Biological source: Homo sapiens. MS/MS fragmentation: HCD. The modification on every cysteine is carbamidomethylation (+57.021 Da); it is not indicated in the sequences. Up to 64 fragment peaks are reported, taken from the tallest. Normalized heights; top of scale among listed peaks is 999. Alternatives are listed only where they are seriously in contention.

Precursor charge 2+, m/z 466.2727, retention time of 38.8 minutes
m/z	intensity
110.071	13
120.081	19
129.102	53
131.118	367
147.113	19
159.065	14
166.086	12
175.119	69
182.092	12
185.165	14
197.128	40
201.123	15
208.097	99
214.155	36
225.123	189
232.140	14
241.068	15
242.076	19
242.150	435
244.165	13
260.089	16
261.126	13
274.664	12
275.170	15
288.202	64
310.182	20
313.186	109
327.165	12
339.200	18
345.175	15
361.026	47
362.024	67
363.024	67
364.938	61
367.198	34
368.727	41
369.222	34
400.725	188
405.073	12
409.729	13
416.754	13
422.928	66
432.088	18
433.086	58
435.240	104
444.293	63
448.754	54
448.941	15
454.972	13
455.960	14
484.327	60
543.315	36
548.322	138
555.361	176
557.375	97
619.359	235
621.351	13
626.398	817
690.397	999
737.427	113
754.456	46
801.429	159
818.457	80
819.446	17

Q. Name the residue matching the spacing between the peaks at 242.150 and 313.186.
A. The gap is 71.036, which matches alanine (A), residue mass 71.037.

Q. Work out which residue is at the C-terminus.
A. Arginine, symbol R.

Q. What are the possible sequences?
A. LQAALM(ox)LR
Conf.: very high
Runners-up: n/a

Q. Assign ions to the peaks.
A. 175.119 -> y1; 214.155 -> a2; 225.123 -> b2-NH3; 242.150 -> b2; 261.126 -> internal LM(ox); 274.664 -> y4++; 288.202 -> y2; 310.182 -> y5++; 313.186 -> b3; 367.198 -> b4-NH3; 409.729 -> y7++; 435.240 -> y3; 484.327 -> y4-CH4SO; 548.322 -> y4; 555.361 -> y5-CH4SO; 619.359 -> y5; 626.398 -> y6-CH4SO; 690.397 -> y6; 754.456 -> y7-CH4SO; 801.429 -> y7-NH3; 818.457 -> y7

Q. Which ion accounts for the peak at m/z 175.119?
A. It is y1 at m/z 175.119: the last residue (R), charge 1+.

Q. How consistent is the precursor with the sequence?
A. Error -1.3 ppm vs. calculated m/z 466.2733.

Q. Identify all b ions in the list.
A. b2 and b3.

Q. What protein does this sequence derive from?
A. Bifunctional epoxide hydrolase 2 (EPHX2, P34913), residues 106 to 113.